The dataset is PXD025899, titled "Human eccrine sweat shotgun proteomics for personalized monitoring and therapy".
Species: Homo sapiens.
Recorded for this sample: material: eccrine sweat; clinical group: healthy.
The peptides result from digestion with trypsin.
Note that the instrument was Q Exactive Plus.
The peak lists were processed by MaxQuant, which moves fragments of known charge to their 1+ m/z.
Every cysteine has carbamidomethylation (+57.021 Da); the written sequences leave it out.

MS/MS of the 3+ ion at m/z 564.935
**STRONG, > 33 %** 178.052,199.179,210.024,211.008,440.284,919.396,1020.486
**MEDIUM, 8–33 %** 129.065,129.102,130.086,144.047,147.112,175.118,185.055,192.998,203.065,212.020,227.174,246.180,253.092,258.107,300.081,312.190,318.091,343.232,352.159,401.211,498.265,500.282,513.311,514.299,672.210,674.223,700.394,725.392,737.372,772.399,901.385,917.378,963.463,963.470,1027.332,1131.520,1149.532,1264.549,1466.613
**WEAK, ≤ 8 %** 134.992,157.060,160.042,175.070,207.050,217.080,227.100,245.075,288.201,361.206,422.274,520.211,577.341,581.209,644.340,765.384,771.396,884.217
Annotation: 147.11 y1 +K, 246.18 y2 +V, 343.23 y3 +P, 440.28 y4 +P, 577.34 y5 +H, 737.37 y6 +C, 963.47 y8 +PE, 1020.49 y9 +G, 1149.53 y10 +E, 1264.55 y11 +D, 1466.61 y13 +DS, 227.17 b2 +II, 129.10 y1-H2O, 130.09 y1-NH3, 422.27 y4-H2O, 1131.52 y10-H2O, 199.18 a2, 300.08 int. DSD-H2O, 318.09 int. DSD
Putative peptide: IIDSDEGPECHPPVK (99%)
Modified residues: only the fixed ones
Molecular formula: C72H113N19O26S
Monoisotopic mass: 1691.7825 Da
Matched intensity: 38%
Backbone bonds with an ion: 11 of 14
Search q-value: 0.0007
Source protein: Desmocollin-1 (DSC1, Q08554)
Species: Homo sapiens
Residues whose order the peaks leave open: D3-S4, P8-E9